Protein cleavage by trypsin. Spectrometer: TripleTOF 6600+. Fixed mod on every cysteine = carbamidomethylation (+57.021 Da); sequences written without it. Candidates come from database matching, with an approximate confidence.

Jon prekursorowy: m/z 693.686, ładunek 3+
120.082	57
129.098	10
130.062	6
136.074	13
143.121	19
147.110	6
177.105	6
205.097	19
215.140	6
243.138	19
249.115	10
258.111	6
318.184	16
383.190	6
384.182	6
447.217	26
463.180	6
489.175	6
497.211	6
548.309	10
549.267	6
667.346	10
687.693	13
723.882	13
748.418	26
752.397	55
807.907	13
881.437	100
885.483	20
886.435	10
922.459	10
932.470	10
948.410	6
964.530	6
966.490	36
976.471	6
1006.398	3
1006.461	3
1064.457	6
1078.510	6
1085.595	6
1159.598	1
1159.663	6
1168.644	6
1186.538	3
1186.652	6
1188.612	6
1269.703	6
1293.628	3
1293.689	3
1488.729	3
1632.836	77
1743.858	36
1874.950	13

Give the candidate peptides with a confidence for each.
FGIEEGLM(+15.99)TTVHSITATQK
ID confidence: 99%

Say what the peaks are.
120.082: F immonium
147.110: y1
177.105: a2
205.097: b2
215.140: int(IT)
318.184: b3
447.217: b4
548.309: y5
667.346: y12^2
687.693: precursor-H2O^3
723.882: y13^2
748.418: y7
752.397: y14^2
807.907: b15-H2O^2
881.437: y16^2
885.483: y8
966.490: y18^2
1085.595: y10
1168.644: y11-H2O
1186.652: y11
1632.836: y15
1743.858: y16-H2O
1874.950: y17

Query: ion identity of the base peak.
The peak at m/z 881.437 is y16^2: the last 16 residues (EEGLMTTVHSITATQK), charge 2+.

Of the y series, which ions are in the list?
y1, y5, y7, y8, y10, y11, y12, y13, y14, y15, y16, y17 and y18.